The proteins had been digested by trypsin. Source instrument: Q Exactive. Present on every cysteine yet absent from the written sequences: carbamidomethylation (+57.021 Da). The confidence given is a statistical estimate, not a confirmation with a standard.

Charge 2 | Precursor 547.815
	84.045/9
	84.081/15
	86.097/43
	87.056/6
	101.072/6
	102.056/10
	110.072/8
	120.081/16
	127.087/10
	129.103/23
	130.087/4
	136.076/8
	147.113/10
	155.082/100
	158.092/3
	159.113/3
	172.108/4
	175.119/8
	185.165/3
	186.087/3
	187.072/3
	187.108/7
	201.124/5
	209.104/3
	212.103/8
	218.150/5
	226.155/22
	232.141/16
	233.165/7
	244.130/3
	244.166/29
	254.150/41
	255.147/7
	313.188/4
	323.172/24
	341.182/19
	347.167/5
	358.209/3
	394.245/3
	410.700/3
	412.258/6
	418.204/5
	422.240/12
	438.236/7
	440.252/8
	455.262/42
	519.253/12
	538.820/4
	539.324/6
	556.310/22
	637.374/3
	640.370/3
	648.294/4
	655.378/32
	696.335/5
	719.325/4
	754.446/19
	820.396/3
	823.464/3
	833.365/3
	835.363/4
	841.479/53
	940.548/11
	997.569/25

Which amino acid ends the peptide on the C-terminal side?
K, that is, lysine.

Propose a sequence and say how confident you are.
PGVSVVTPNPK
Reliability: confident, 99%

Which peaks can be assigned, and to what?
84.08 Imm-K-NH3, 87.06 Imm-N, 127.09 a_2, 129.10 y_1-H2O, 130.09 y_1-NH3, 147.11 y_1, 155.08 b_2, 159.11 internal VS-CO, 187.11 internal VS, 201.12 internal VT, 212.10 internal PN, 226.16 a_3, 244.13 internal GVS, 244.17 y_2, 254.15 b_3, 313.19 a_4, 323.17 b_4-H2O, 341.18 b_4, 358.21 y_3, 412.26 a_5, 422.24 b_5-H2O, 438.24 y_4-NH3, 440.25 b_5, 455.26 y_4, 539.32 b_6, 556.31 y_5, 637.37 y_6-H2O, 640.37 b_7, 655.38 y_6, 754.45 y_7, 823.46 y_8-H2O, 841.48 y_8, 940.55 y_9, 997.57 y_10

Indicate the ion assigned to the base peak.
The identity of the m/z 155.082 peak is b_2: the first 2 residues (PG), charge 1+.